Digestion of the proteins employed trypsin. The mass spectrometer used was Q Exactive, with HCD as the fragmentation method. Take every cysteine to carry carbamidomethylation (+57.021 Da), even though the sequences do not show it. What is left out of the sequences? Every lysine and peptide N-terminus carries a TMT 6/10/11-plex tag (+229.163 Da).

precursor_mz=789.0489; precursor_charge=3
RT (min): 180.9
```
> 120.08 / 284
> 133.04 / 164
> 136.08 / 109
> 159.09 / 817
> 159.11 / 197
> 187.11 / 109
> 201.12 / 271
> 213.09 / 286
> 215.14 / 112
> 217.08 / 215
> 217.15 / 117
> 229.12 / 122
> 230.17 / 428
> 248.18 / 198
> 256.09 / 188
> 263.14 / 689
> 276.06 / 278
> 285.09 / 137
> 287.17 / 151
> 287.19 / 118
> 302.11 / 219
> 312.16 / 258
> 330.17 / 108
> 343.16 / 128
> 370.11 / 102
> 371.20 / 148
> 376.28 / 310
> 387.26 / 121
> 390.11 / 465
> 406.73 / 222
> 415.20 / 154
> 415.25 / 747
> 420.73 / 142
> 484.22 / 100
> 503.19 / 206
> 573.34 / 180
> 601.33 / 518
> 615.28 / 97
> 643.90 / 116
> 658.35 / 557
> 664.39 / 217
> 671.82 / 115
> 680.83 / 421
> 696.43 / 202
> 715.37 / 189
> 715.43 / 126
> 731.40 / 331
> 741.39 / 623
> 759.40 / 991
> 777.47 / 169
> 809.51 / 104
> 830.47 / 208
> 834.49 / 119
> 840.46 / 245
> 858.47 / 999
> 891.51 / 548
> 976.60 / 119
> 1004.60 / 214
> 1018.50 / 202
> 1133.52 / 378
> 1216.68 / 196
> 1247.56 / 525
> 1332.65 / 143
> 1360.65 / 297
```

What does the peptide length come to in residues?
Residues: 19.

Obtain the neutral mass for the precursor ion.
It is 2364.125 Da, since (m/z − 1.00728) × 3 gives that value.

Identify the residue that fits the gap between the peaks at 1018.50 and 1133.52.
The match is aspartate (D): gap 115.02, residue mass 115.03.

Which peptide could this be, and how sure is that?
GQWGTVCDNLWDLTDASVV (very high)

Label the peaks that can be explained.
133.04 → imm. C(cam)
159.09 → imm. W
159.11 → SV-28 internal
187.11 → SV internal
201.12 → TV internal
215.14 → LT internal
217.08 → TD internal
217.15 → y(2)
229.12 → DL internal
230.17 → tag ion
276.06 → CD internal
287.19 → b(1)
302.11 → WD internal
312.16 → DLT-18 internal
330.17 → DLT internal
343.16 → DNL internal
387.26 → a(2)
390.11 → CDN internal
415.20 → LWD internal
415.25 → b(2)
503.19 → CDNL internal
573.34 → a(3)
601.33 → b(3)
658.35 → b(4)
731.40 → a(5)
741.39 → b(5)-18
759.40 → b(5)
830.47 → a(6)
840.46 → b(6)-18
858.47 → b(6)
1018.50 → b(7)
1133.52 → b(8)
1247.56 → b(9)
1332.65 → a(10)
1360.65 → b(10)

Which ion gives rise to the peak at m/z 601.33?
The ion b(3) gives the peak at m/z 601.33; it corresponds to the first 3 residues (GQW), charge 1+.

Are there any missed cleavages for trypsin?
Zero missed sites.